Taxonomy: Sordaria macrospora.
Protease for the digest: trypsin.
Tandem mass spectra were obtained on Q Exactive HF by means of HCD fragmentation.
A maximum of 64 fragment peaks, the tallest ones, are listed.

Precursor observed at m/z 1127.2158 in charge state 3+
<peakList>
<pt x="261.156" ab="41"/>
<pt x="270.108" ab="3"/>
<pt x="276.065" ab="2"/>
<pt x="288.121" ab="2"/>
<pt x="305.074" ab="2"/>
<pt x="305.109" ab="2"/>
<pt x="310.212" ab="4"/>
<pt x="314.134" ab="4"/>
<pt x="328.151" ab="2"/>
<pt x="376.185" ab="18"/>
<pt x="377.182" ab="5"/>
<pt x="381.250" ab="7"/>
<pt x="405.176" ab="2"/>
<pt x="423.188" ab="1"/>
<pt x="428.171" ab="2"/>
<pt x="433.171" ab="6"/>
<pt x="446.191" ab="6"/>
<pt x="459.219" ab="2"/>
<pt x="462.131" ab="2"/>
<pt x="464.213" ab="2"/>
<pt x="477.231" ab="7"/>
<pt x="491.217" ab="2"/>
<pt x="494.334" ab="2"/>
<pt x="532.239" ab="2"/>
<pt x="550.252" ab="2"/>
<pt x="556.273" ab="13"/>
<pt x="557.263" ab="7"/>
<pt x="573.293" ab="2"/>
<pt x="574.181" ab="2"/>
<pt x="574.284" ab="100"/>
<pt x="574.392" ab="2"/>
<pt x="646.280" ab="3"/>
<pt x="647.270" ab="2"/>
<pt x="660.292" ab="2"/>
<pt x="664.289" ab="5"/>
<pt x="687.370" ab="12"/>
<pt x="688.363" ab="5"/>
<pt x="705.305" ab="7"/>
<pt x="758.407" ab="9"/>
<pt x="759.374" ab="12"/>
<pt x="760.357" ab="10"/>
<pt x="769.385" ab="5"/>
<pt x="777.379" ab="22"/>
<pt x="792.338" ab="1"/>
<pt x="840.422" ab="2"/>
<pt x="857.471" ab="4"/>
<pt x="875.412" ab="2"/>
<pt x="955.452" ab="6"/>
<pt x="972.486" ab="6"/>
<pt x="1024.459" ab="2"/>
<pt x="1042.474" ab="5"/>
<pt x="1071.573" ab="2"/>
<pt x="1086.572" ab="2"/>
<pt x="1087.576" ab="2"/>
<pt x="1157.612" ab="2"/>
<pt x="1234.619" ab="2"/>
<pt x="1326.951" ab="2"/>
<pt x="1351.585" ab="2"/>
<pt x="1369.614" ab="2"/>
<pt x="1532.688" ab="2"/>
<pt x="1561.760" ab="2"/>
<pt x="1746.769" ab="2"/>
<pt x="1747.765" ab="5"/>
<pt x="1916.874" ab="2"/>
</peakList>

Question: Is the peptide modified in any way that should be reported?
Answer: Yes (carbamidomethylation on C13 and deamidation on N29).

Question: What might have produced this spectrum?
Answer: EASYVNIPVIALC[+57.0215]DADSPTEYVDVAIPTN[+0.9840]NK - fairly confident; alternatively EASYVNIPVIALC[+57.0215]DADSPTEYVDVAIPTNN[+0.9840]K - doubtful

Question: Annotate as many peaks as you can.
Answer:
261.156  y2
270.108  b3-H2O
276.065  C[+57.0215]D internal
288.121  b3
310.212  IPV internal
314.134  PTN[+0.9840] internal
328.151  PTE internal
376.185  y3
377.182  YVN internal
381.250  PVIA internal
433.171  b4-H2O
459.219  y4-H2O
462.131  C[+57.0215]DAD internal
464.213  SYVN internal
477.231  y4
491.217  PTEY internal
494.334  PVIAL internal
532.239  b5-H2O
550.252  b5
556.273  y5-H2O
557.263  y5-NH3
574.284  y5
646.280  b6-H2O
647.270  b6-NH3
664.289  b6
687.370  y6
758.407  y7
759.374  b7-H2O
760.357  b7-NH3
777.379  b7
857.471  y8
972.486  y9
1071.573  y10
1086.572  b10
1087.576  b10 isotope
1157.612  b11
1234.619  y11
1561.760  y14

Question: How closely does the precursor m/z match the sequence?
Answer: Using the theoretical m/z of 1127.2132, one obtains an error of +2.3 ppm.

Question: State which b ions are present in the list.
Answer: b3, b5, b6, b7, b10 and b11.